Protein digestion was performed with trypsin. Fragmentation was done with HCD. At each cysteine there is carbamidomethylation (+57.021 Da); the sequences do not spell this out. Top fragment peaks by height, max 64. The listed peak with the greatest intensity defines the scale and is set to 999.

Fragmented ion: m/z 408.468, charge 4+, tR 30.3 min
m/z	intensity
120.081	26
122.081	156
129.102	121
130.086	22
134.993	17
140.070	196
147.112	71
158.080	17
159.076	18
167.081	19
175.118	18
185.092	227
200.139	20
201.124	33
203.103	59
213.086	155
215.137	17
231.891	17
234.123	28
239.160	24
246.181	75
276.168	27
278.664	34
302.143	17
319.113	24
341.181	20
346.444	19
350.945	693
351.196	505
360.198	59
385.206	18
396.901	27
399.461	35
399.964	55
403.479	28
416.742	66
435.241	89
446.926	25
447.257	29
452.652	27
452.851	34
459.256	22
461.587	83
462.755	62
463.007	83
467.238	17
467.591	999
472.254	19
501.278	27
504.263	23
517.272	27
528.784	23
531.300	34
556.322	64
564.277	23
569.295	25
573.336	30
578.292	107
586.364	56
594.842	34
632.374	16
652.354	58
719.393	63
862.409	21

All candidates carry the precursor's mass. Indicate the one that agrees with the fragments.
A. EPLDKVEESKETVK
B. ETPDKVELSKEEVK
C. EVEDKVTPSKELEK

B

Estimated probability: 99%
Annotation: {"129.102": "y1-H2O+", "130.086": "y1-NH3+", "147.112": "y1+", "201.124": "int. LS", "203.103": "a2+", "213.086": "b2-H2O+", "246.181": "y2+", "341.181": "int. PDK", "350.945": "y12++++", "351.196": "y6-H2O++", "360.198": "y6++", "396.901": "y10+++", "416.742": "y7++", "435.241": "y11+++", "467.591": "y12+++", "472.254": "y8-H2O++", "501.278": "y13+++", "504.263": "y4+", "569.295": "int. PDKVE", "594.842": "y10++", "652.354": "y11++", "719.393": "y6+"}